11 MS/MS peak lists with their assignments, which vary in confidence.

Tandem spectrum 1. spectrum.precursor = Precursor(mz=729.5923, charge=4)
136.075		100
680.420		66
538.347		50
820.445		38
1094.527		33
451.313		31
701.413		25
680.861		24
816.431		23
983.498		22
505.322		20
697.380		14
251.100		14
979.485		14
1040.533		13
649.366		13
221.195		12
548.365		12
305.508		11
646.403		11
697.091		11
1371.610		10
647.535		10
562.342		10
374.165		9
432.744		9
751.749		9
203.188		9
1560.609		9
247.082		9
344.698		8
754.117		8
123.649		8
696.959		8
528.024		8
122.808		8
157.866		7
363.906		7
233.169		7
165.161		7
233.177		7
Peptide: [+304.2054]-TVGSGGGYGDQS[+79.9663]VATVDYDYSK[+304.2054] at M+1, 0.70 or [+304.2054]-TVGSGGGYGDQSVAT[+79.9663]VDYDYSK[+304.2054] at M+1, 0.25
Too few site-determining ions to place the modification firmly.
From protein: PDZ domain-containing protein (PHATRDRAFT_47657, B7G4F8)
Neutral mass: 2914.340 Da (M+1 peak)
Fragment annotation, taking the likeliest candidate:
136.075,imm Y
251.100,internal-YS
451.313,y1
505.322,b2
538.347,y2
562.342,b3
649.366,b4
701.413,y3
816.431,y4
820.445,b7
979.485,y5
983.498,b8
1040.533,b9
1094.527,y6

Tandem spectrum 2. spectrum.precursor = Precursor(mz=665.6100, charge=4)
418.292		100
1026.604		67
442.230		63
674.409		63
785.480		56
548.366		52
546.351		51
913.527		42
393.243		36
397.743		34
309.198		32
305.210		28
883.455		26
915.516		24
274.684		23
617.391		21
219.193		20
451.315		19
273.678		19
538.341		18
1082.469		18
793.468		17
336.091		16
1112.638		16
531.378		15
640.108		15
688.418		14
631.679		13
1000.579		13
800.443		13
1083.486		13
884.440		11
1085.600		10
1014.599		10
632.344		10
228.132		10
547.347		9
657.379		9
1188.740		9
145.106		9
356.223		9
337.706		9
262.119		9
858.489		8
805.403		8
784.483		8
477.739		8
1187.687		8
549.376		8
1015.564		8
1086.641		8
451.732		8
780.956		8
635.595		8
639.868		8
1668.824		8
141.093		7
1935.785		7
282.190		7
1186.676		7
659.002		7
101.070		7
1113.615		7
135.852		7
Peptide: [+304.2054]-IQQPSGVATFNLGSAPAS[+79.9663]PK[+304.2054] at M+1, 0.90 or [+304.2054]-IQQPSGVATFN[+0.9840]LGSAPAS[+79.9663]PK[+304.2054], 0.05
A deamidated peptide is hard to tell from a heavier isotope of the unmodified one.
PTMs: an iTRAQ 8-plex tag on the N-terminus, phosphorylation on S18 and an iTRAQ 8-plex tag on K20
From protein: Arf-GAP domain-containing protein (PTTT1_LOCUS2422, A0A8J9SMI8)
Neutral mass: 2658.411 Da (M+1 peak)
Order not shown by the fragments: P4-S5, V7-A8, F10-A15, P16-S18
Fragment annotation, taking the likeliest candidate:
101.070,imm Q
228.132,internal-NL
262.119,internal-FN
274.684,y2(2+)
305.210,intact tag
309.198,y3-H3PO4(2+)
336.091,internal-PAS[+79.9663]
393.243,y5-H3PO4(2+)
418.292,b1
442.230,y5(2+)
451.315,y1
546.351,b2
548.366,y2
617.391,y3-H3PO4
657.379,b3-NH3
674.409,b3
688.418,y4-H3PO4
785.480,y5-H3PO4
858.489,b5
883.455,y5
915.516,b6
1000.579,y8-H3PO4
1085.600,b8
1186.676,b9
1187.687,b9 iso1

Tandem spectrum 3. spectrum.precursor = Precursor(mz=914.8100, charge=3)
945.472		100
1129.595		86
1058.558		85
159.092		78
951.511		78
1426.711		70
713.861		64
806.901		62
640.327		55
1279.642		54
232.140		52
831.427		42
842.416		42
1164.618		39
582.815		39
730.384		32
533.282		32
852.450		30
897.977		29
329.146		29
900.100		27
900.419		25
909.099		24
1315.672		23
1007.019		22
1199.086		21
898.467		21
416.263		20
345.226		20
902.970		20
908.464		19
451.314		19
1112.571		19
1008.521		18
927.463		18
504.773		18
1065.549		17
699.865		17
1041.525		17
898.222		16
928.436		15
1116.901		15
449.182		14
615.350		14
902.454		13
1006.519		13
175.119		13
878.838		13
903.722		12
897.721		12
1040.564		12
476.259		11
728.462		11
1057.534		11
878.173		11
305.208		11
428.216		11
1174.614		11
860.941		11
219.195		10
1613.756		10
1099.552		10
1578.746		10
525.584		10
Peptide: [+304.2054]-M[+15.9949]LDTAVGGVDFWALNTDAQALGR at M+1, 0.99
PTMs: an iTRAQ 8-plex tag on the N-terminus and oxidation on M1
From protein: Plastid division protein FtsZ (PHATRDRAFT_56243, B7GDG0)
Neutral mass: 2741.408 Da (M+1 peak)
Order not shown by the fragments: M1-A5, A18-Q19
Fragment annotation:
159.092,imm W
175.119,y1
232.140,y2
329.146,internal-GGVD
345.226,y3
416.263,y4
449.182,internal-DFW
615.350,y6
730.384,y7
831.427,y8
852.450,b5
908.464,precursor-H2O(3+)
927.463,y9-H2O
928.436,y9-NH3
945.472,y9
951.511,b6
1008.521,b7
1040.564,y10-H2O
1041.525,y10-NH3
1058.558,y10
1065.549,b8
1112.571,y11-NH3
1129.595,y11
1164.618,b9
1279.642,b10
1315.672,y12
1426.711,b11

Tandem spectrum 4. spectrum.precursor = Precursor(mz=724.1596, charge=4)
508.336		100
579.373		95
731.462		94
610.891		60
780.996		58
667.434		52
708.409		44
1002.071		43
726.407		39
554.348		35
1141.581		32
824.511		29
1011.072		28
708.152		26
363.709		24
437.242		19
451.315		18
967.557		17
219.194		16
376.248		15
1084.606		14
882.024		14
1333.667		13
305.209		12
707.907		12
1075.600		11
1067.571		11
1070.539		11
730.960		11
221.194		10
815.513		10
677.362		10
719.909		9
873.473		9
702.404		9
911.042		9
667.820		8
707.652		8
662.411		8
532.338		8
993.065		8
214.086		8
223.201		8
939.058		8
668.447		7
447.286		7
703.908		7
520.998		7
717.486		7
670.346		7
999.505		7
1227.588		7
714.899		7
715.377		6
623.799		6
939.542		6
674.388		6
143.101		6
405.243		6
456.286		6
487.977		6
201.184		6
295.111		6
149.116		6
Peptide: [+304.2054]-SK[+304.2054]SPVIIQVSN[+0.9840]GGGSFM[+15.9949]AGK[+304.2054], 0.98
PTMs: an iTRAQ 8-plex tag on the N-terminus, an iTRAQ 8-plex tag on K2, deamidation on N11, oxidation on M17 and an iTRAQ 8-plex tag on K20
From protein: fructose-bisphosphate aldolase (Fba3, B7G4R3)
Neutral mass: 2892.609 Da
Order not shown by the fragments: S1-S3, P4-V5
Fragment annotation:
295.111,internal-FM[+15.9949]
305.209,intact tag
363.709,y4(2+)
405.243,y5-CH4SO(2+)
437.242,y5(2+)
447.286,b3-H2O(2+)
451.315,y1
456.286,b3(2+)
508.336,y2
554.348,b5(2+)
579.373,y3
610.891,b6(2+)
623.799,y10(2+)
662.411,y4-CH4SO
667.434,b7(2+)
708.152,precursor-CH4SO(4+)
708.409,precursor-CH4SO(4+) iso1
726.407,y4
731.462,b8(2+)
780.996,b9(2+)
815.513,b10-H2O(2+)
824.511,b10(2+)
873.473,y5
882.024,b11(2+)
967.557,b14(2+)
1002.071,b15-H2O(2+)
1011.072,b15(2+)
1067.571,y9-CH4SO
1075.600,b16-H2O(2+)
1084.606,b16(2+)

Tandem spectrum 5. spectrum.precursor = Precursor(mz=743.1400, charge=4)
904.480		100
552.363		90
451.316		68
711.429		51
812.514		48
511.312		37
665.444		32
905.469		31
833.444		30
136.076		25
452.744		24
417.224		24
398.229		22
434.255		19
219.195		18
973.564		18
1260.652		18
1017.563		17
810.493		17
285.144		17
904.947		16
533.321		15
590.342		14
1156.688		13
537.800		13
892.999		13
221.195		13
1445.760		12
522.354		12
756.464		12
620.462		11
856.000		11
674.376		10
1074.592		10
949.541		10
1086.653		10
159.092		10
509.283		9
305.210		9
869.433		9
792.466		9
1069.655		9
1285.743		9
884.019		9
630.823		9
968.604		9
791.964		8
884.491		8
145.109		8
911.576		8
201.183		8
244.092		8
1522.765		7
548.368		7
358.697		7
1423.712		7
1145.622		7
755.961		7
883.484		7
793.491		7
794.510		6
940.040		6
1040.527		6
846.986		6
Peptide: [+304.2054]-EVGWGALGADYVC[+57.0215]ESTGVFLTK[+304.2054] at M+2, 0.99
PTMs: an iTRAQ 8-plex tag on the N-terminus, carbamidomethylation on C13 and an iTRAQ 8-plex tag on K22
From protein: Glyceraldehyde-3-phosphate dehydrogenase (GapC1, Q9M7R4)
Neutral mass: 2968.531 Da (M+2 peak)
Order not shown by the fragments: W4-G5
Fragment annotation:
136.076,imm Y
159.092,imm W
244.092,internal-GAD
305.210,intact tag
434.255,b1
451.316,y1
533.321,b2
552.363,y2
590.342,b3
665.444,y3
794.510,y4-H2O
812.514,y4
833.444,b5
904.480,b6
911.576,y5
968.604,y6
1017.563,b7
1069.655,y7
1074.592,b8
1145.622,b9
1156.688,y8
1260.652,b10
1285.743,y9
1423.712,b11
1445.760,y10
1522.765,b12

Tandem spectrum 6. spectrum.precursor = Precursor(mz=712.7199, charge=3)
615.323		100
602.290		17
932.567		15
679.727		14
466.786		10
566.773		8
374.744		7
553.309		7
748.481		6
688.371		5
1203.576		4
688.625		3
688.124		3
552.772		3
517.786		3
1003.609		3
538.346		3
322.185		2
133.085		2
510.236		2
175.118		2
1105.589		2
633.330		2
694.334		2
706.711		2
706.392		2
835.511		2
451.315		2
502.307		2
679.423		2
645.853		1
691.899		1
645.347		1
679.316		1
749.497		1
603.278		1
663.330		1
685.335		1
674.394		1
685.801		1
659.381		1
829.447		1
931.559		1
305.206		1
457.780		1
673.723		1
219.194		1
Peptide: [+304.2054]-RYS[+79.9663]NNLAPSPLSK[+304.2054] at M+1, 0.90
PTMs: an iTRAQ 8-plex tag on the N-terminus, phosphorylation on S3 and an iTRAQ 8-plex tag on K13
From protein: GtrA-like protein domain-containing protein (PHATRDRAFT_38511, B7G629)
Neutral mass: 2135.138 Da (M+1 peak)
Order not shown by the fragments: R1-N5, P10-L11
Fragment annotation:
374.744,y4(2+)
451.315,y1
457.780,y6-H2O(2+)
466.786,y6(2+)
502.307,y7(2+)
510.236,b5(2+)
517.786,b6-H3PO4(2+)
538.346,y2
553.309,b7-H3PO4(2+)
566.773,b6(2+)
602.290,b7(2+)
645.347,b9-H3PO4(2+)
645.853,b9-H3PO4(2+) iso1
679.727,precursor-H3PO4(3+)
685.335,b9-H2O(2+)
694.334,b9(2+)
706.711,precursor-NH3(3+)
748.481,y4
835.511,y5
932.567,y6
1003.609,y7
1105.589,b7-H3PO4
1203.576,b7

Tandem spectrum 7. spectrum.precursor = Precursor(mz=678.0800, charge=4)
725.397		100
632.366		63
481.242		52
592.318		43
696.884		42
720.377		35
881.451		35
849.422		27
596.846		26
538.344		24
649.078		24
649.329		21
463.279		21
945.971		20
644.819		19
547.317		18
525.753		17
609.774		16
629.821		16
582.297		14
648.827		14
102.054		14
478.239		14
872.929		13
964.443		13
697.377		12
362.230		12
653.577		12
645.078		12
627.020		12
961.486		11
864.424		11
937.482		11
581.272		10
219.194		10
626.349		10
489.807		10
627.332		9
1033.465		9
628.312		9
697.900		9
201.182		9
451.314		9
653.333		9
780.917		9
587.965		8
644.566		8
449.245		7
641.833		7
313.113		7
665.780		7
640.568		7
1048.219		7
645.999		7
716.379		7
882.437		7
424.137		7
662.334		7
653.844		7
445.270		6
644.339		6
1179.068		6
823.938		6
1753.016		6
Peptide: [+304.2054]-GTEQEDS[+79.9663]QGEAVDRGNLSK[+304.2054] at M+1, 0.99
PTMs: an iTRAQ 8-plex tag on the N-terminus, phosphorylation on S7 and an iTRAQ 8-plex tag on K19
From protein: Uncharacterized protein (PHATRDRAFT_48982, B7G937)
Neutral mass: 2708.291 Da (M+1 peak)
Order not shown by the fragments: S7-Q8, R14-L17
Fragment annotation:
102.054,imm E
362.230,b1
445.270,b2-H2O
451.314,y1
463.279,b2
489.807,y6(2+)
538.344,y2
547.317,y7(2+)
592.318,b3
596.846,y8(2+)
632.366,y9(2+)
653.333,precursor-H3PO4(4+)
696.884,y10(2+)
716.379,y11-H2O(2+)
720.377,b4
725.397,y11(2+)
780.917,y12-NH3(2+)
823.938,y13-H3PO4(2+)
849.422,b5
864.424,y13-NH3(2+)
872.929,y13(2+)
881.451,y14-H3PO4(2+)
945.971,y15-H3PO4(2+)
964.443,b6
1033.465,b7-H3PO4

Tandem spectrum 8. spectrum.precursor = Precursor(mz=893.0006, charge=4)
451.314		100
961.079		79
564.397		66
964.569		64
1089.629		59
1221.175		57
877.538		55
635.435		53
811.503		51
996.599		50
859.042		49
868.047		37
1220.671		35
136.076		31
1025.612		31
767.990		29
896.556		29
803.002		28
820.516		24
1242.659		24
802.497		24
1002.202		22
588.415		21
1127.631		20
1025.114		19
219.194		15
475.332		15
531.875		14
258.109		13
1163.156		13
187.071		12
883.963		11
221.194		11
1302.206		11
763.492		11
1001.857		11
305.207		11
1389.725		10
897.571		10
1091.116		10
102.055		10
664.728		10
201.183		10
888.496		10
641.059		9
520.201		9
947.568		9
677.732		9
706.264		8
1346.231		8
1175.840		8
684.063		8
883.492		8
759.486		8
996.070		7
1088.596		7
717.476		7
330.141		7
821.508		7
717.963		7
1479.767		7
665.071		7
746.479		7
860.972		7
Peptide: [+304.2054]-K[+304.2054]VLLLGSGGTSIGQ[+0.9840]AGEFDYSGGQAIK[+304.2054] at M+2, 0.90
PTMs: an iTRAQ 8-plex tag on the N-terminus, an iTRAQ 8-plex tag on K1, deamidation on Q14 and an iTRAQ 8-plex tag on K27
From protein: Carbamoyl phosphate synthase arginine-specific large chain (PHATRDRAFT_24195, B7GEG8)
Neutral mass: 3567.973 Da (M+2 peak)
Order not shown by the fragments: K1-L3, G6-T10
Fragment annotation:
102.055,imm E
136.076,imm Y
187.071,internal-GQ[+0.9840]
258.109,internal-GQ[+0.9840]A
330.141,internal-SGGQ
451.314,y1
475.332,b3(2+)
531.875,b4(2+)
564.397,y2
588.415,b5(2+)
635.435,y3
763.492,y4
767.990,b10(2+)
802.497,b11-H2O(2+)
803.002,b11-NH3(2+)
811.503,b11(2+)
820.516,y5
859.042,b12-H2O(2+)
868.047,b12(2+)
877.538,y6
896.556,b13(2+)
961.079,b14(2+)
964.569,y7
996.599,b15(2+)
1025.114,b16(2+)
1025.612,b16(2+) iso1
1089.629,b17(2+)
1127.631,y8
1163.156,b18(2+)
1175.840,b5
1220.671,b19(2+)
1221.175,b19(2+) iso1
1242.659,y9
1302.206,b20(2+)
1389.725,y10

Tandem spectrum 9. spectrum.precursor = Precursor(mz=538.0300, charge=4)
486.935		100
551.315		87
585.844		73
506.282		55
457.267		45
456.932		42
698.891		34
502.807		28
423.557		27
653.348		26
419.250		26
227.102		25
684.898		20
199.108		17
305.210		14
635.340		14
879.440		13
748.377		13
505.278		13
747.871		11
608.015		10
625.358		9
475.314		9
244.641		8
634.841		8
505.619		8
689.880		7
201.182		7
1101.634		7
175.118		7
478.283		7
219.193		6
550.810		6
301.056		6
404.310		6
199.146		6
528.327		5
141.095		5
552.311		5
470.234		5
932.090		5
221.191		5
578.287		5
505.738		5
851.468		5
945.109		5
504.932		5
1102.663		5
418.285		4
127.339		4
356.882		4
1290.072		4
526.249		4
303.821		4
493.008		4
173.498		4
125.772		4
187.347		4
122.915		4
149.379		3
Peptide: [+304.2054]-NSFPEPS[+79.9663]PAATGK[+304.2054]R at M+2, 0.55
Neutral mass: 2148.091 Da (M+2 peak)
Fragment annotation:
175.118,y1
305.210,intact tag
419.250,b1
423.557,y9(3+)
478.283,a2
502.807,y7(2+)
506.282,b2
585.844,y9-H3PO4(2+)
625.358,a3
635.340,b3-H2O
653.348,b3
698.891,y11-H3PO4(2+)
747.871,y11(2+)
748.377,y11(2+) iso1
879.440,b5

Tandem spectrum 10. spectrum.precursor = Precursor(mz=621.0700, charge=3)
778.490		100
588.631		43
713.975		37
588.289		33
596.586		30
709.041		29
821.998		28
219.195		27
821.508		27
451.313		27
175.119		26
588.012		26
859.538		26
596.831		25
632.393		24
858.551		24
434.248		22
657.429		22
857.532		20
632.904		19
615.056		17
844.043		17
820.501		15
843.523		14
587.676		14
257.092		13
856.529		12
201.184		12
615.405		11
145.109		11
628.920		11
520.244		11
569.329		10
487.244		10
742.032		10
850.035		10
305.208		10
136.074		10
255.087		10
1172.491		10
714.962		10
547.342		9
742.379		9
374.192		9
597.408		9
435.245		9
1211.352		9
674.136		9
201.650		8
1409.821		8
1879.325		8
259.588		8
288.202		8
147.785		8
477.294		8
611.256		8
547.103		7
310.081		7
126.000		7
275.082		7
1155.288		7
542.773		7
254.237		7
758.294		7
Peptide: [+304.2054]-EIGINK[+304.2054]PIVIR at M+1, 0.99
PTMs: an iTRAQ 8-plex tag on the N-terminus and an iTRAQ 8-plex tag on K6
From protein: Succinate--CoA ligase [ADP-forming] subunit beta, mitochondrial (PHATRDRAFT_26921, B7FXA2)
Neutral mass: 1860.188 Da (M+1 peak)
Order not shown by the fragments: I4-K6, P7-V9
Fragment annotation:
175.119,y1
288.202,y2
434.248,b1
547.342,b2
597.408,y5
615.056,precursor-NH3(3+)
628.920,y8(2+)
632.393,b6(2+)
657.429,y9(2+)
713.975,y10(2+)
778.490,b9-NH3(2+)

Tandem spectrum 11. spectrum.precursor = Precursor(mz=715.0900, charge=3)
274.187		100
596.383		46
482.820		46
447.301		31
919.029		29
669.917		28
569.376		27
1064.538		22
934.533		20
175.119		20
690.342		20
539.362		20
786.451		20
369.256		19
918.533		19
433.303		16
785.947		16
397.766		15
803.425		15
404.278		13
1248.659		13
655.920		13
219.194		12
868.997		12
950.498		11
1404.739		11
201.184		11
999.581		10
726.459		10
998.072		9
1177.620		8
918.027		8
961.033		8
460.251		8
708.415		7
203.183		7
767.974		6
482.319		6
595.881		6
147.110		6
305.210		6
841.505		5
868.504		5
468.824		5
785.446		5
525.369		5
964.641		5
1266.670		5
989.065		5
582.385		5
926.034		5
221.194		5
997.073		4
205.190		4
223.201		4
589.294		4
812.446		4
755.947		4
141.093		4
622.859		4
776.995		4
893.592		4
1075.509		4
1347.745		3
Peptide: [+304.2054]-K[+304.2054]GVAINFLTEADVR at M+2, 0.99
PTMs: an iTRAQ 8-plex tag on the N-terminus and an iTRAQ 8-plex tag on K1
From protein: RNA helicase (PTTT1_LOCUS44432, A0A8J9X627)
Neutral mass: 2142.248 Da (M+2 peak)
Order not shown by the fragments: A11-D12
Fragment annotation:
175.119,y1
274.187,y2
305.210,intact tag
369.256,b1(2+)
397.766,b2(2+)
447.301,b3(2+)
460.251,y4
482.820,b4(2+)
539.362,b5(2+)
589.294,y5
596.383,b6(2+)
669.917,b7(2+)
690.342,y6
708.415,precursor-H2O(3+)
726.459,b8(2+)
767.974,b9-H2O(2+)
776.995,b9(2+)
803.425,y7
841.505,b10(2+)
868.504,b11-NH3(2+)
893.592,b3
926.034,b12-NH3(2+)
934.533,b12(2+)
950.498,y8
964.641,b4
1064.538,y9
1177.620,y10
1248.659,y11
1347.745,y12
1404.739,y13

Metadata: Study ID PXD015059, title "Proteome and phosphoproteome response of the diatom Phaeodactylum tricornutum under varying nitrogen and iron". Sampled organism(s): Phaeodactylum tricornutum. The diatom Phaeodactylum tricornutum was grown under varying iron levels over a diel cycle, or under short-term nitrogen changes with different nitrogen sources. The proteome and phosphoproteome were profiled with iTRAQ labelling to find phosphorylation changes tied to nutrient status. The enzyme used for digestion was trypsin. The data come from LTQ Orbitrap Velos.